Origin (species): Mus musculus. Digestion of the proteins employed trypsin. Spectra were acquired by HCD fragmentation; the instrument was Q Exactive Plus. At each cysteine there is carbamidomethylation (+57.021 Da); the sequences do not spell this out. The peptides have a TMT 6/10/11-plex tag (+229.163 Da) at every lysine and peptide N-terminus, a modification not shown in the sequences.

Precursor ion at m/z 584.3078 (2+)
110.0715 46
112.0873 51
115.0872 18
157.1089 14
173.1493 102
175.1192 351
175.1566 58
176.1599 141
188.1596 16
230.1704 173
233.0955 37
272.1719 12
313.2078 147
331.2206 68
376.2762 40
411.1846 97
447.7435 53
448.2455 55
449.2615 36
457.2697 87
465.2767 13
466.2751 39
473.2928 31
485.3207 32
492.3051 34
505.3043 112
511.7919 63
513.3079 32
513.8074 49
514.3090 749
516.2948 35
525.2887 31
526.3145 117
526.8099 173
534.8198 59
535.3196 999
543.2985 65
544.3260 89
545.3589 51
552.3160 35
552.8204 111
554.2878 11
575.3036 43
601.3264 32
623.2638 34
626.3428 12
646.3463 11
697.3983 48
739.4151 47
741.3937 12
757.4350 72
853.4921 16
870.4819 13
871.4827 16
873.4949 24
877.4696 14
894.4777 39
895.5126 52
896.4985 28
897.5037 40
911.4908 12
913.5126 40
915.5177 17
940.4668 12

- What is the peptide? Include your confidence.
  T(ph)PDTIRR
P(correct): 85%
Lower-ranked matches: T(ph)PDTLRR, probability 15%

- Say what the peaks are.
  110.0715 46 unassigned
112.0873 51 immonium R-NH3
115.0872 18 unassigned
157.1089 14 y1-H2O
173.1493 102 unassigned
175.1192 351 y1
175.1566 58 unassigned
176.1599 141 unassigned
188.1596 16 unassigned
230.1704 173 intact tag
233.0955 37 unassigned
272.1719 12 unassigned
313.2078 147 y2-H2O
331.2206 68 y2
376.2762 40 unassigned
411.1846 97 b1
447.7435 53 unassigned
448.2455 55 unassigned
449.2615 36 unassigned
457.2697 87 unassigned
465.2767 13 unassigned
466.2751 39 unassigned
473.2928 31 unassigned
485.3207 32 unassigned
492.3051 34 unassigned
505.3043 112 unassigned
511.7919 63 unassigned
513.3079 32 unassigned
513.8074 49 unassigned
514.3090 749 unassigned
516.2948 35 unassigned
525.2887 31 b3-H3PO4
526.3145 117 unassigned
526.8099 173 unassigned
534.8198 59 unassigned
535.3196 999 prec-H3PO4²⁺
543.2985 65 unassigned
544.3260 89 unassigned
545.3589 51 unassigned
552.3160 35 unassigned
552.8204 111 unassigned
554.2878 11 unassigned
575.3036 43 prec-H2O²⁺
601.3264 32 unassigned
623.2638 34 b3
626.3428 12 unassigned
646.3463 11 unassigned
697.3983 48 unassigned
739.4151 47 b5-H3PO4
741.3937 12 unassigned
757.4350 72 y6
853.4921 16 unassigned
870.4819 13 unassigned
871.4827 16 unassigned
873.4949 24 unassigned
877.4696 14 unassigned
894.4777 39 unassigned
895.5126 52 b6-H3PO4
896.4985 28 unassigned
897.5037 40 unassigned
911.4908 12 unassigned
913.5126 40 unassigned
915.5177 17 unassigned
940.4668 12 unassigned

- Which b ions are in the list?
  b1 and b3.